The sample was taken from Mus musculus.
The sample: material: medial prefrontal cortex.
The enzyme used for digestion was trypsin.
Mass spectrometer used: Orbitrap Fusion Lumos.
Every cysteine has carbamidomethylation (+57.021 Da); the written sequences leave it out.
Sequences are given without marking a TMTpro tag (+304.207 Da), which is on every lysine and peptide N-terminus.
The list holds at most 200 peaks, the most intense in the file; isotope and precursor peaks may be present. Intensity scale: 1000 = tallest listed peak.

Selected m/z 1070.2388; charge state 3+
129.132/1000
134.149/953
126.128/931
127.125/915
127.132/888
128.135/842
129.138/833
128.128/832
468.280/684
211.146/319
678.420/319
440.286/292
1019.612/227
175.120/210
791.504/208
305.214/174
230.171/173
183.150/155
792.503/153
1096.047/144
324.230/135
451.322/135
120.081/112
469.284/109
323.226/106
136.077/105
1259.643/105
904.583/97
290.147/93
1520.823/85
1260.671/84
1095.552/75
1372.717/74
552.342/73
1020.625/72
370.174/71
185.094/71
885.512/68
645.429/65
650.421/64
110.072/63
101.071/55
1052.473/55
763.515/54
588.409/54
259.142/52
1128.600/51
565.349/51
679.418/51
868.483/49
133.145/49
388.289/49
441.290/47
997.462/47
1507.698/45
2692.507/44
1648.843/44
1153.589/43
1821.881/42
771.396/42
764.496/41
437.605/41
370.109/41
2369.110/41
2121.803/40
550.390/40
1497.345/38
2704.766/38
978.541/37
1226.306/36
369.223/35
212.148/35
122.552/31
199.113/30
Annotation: 175.12: y1, 290.15: y2, 885.51: y4, 1128.60: y6, 1259.64: y7, 1372.72: y8, 1648.84: y10, 1095.55: y16++, 468.28: b1, 678.42: b3, 791.50: b4, 904.58: b5, 1019.61: b6, 868.48: y4-NH3, 440.29: a1, 650.42: a3, 183.15: internal PL-CO, 185.09: internal PS, 211.15: internal PL, 324.23: internal PLI, 370.17: internal PSGQ, 552.34: internal PLIID, 101.07: immonium Q, 120.08: immonium F, 136.08: immonium Y, 305.21: intact tag, 126.13: reporter, 127.13: reporter, 127.13: reporter, 128.13: reporter, 128.14: reporter, 129.13: reporter, 129.14: reporter, 133.15: reporter, 134.15: reporter, 212.15: internal PL 13C, 441.29: a1 13C, 469.28: b1 13C, 679.42: b3 13C, 792.50: b4 13C, 1096.05: y16++ 13C
Call: YPLIIDPSGQATEFIMNEYKDR
Certainty: 0.99
Modified residues: only the fixed ones | Formula: C133[13C]14H228N30[15N]4O43S | Precursor error: +5.4 ppm | Share of listed intensity explained: 86% | Backbone bonds with an ion: 12 of 21 | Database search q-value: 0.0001 | Protein match: Cytoplasmic dynein 1 heavy chain 1 (Dync1h1, Q9JHU4) | Organism: Mus musculus